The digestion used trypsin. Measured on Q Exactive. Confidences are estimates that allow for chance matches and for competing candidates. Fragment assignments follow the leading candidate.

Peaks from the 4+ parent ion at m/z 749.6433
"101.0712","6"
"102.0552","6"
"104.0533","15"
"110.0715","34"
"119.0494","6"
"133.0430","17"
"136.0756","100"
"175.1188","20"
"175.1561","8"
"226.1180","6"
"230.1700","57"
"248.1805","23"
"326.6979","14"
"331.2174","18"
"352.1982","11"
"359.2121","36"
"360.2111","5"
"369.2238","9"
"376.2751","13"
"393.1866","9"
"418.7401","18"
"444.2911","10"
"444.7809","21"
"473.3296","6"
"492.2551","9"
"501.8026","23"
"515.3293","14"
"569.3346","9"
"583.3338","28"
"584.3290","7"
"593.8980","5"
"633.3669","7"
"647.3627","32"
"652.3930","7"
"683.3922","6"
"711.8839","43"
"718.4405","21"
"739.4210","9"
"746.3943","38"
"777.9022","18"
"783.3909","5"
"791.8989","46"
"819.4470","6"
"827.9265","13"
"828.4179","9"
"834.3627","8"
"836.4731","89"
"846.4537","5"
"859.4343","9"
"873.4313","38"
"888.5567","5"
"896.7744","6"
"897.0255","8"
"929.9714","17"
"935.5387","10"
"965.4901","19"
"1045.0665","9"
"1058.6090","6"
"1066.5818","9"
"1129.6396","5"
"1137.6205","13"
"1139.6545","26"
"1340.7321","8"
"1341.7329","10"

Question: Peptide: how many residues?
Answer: Residue count: 22.

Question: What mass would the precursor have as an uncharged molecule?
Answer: 2994.544 Da, the result of (m/z minus 1.00728) times 4.

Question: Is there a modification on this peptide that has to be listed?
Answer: Yes; a TMT 6/10/11-plex tag on the N-terminus, a TMT 6/10/11-plex tag on K1 and carbamidomethylation on C9.

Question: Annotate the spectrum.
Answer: y1 (175.1188) | y4 (444.2911) | y5 (515.3293) | y6 (652.3930) | y6²⁺ (326.6979) | y7 (739.4210) | y8 (836.4731) | y8²⁺ (418.7401) | y9 (935.5387) | y10 (1066.5818) | y11 (1137.6205) | b4 (888.5567) | b4²⁺ (444.7809) | b5²⁺ (501.8026) | b6²⁺ (583.3338) | b7²⁺ (647.3627) | b8²⁺ (711.8839) | b9²⁺ (791.8989) | b10²⁺ (873.4313) | b11²⁺ (929.9714) | b12²⁺ (965.4901) | y8-NH3 (819.4470) | b9-NH3²⁺ (783.3909) | internal-PSHA (393.1866) | internal-PSHAV (492.2551) | imm(Q) (101.0712) | imm(E) (102.0552) | imm(M) (104.0533) | imm(H) (110.0715) | imm(C(cam)) (133.0430) | imm(Y) (136.0756) | whole tag (230.1700)

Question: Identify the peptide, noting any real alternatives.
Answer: {"(+229.16)-K(+229.16)SVDNYQEC(+57.02)YLAMVPSHAVVAR": "confident"}